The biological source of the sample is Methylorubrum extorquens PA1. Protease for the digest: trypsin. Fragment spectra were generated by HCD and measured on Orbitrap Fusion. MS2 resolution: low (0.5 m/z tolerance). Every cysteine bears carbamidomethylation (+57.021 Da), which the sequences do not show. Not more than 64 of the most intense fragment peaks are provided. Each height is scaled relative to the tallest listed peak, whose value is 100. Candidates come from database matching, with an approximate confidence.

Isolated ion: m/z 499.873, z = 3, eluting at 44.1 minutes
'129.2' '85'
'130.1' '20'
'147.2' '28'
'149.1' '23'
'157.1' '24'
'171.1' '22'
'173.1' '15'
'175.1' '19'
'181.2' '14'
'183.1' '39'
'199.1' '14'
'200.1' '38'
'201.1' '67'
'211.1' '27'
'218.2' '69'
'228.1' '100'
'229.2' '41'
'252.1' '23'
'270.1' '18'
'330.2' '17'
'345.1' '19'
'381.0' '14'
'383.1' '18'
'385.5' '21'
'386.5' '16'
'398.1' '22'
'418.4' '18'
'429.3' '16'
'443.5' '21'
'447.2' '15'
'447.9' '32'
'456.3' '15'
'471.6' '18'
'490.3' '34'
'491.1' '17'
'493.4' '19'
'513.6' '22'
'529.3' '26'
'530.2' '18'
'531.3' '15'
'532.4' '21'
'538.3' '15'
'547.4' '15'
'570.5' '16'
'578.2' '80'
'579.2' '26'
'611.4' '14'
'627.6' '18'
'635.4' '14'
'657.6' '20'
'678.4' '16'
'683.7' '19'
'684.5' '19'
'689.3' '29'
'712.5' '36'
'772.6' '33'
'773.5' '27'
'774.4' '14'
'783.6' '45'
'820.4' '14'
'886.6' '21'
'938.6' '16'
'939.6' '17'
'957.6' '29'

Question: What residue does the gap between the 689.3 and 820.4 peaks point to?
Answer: Observed 131.1, residue mass 131.0, matched to methionine (M).

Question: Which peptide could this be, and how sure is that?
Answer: MCMHEMMTIDAK
P(correct): 99%

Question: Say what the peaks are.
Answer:
129.2 y1-H2O
147.2 y1
200.1 y2-H2O
218.2 y2
345.1 b5++
429.3 y4-NH3
529.3 y5-H2O or y9-H2O++
538.3 y9++
547.4 y5
678.4 y6
683.7 y11++
689.3 b5
820.4 b6
938.6 y8

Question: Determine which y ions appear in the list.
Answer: y1, y2, y5, y6, y8, y9 and y11.

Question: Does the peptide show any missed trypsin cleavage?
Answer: Missed sites: 0.